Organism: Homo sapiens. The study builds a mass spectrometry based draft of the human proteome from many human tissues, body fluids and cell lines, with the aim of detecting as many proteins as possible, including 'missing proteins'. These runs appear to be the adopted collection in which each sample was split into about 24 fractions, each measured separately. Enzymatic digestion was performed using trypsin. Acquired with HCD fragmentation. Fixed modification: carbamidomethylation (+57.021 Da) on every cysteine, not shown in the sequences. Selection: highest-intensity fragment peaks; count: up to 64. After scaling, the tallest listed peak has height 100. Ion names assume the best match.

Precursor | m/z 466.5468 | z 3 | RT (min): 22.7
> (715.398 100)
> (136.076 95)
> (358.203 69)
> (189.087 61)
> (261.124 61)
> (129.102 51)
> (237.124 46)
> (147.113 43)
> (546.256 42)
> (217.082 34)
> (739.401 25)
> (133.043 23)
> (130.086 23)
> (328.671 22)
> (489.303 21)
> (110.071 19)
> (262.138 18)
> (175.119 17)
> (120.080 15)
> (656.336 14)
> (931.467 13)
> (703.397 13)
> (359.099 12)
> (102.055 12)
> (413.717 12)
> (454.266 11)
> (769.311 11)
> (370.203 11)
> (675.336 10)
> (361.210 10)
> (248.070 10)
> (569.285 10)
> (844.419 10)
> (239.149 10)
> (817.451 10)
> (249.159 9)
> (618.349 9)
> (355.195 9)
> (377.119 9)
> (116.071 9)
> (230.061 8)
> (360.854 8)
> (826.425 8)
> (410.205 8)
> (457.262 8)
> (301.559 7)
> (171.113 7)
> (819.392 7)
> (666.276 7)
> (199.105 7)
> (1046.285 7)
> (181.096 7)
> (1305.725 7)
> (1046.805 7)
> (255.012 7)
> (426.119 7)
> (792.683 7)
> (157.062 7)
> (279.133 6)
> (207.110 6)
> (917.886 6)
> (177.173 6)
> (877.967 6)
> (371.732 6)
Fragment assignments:
m/z 102.06: imm E
m/z 116.07: a1
m/z 129.10: y1-H2O
m/z 130.09: y1-NH3
m/z 133.04: imm C(cam)
m/z 136.08: imm Y
m/z 147.11: y1
m/z 189.09: internal SE-CO
m/z 217.08: internal SE
m/z 230.06: internal CS-H2O
m/z 248.07: internal CS
m/z 262.14: y2
m/z 279.13: a2
m/z 355.20: internal PEK
m/z 358.20: y6 2+
m/z 361.21: y3
m/z 413.72: y7-H2O 2+
m/z 454.27: internal PEKV
m/z 489.30: y4
m/z 546.26: y9 2+
m/z 618.35: y5
m/z 715.40: y6
m/z 826.43: y7-H2O
m/z 931.47: y8
Peptide candidates:
1. [+42.0106]-TYCSEPEKVDK: 99%
PTMs: acetylation on the N-terminus; Precursor mass error: +0.4 ppm; Explained intensity: 59%; Cleavages seen: 8 of 10; Source protein: Ceruloplasmin (CP, P00450)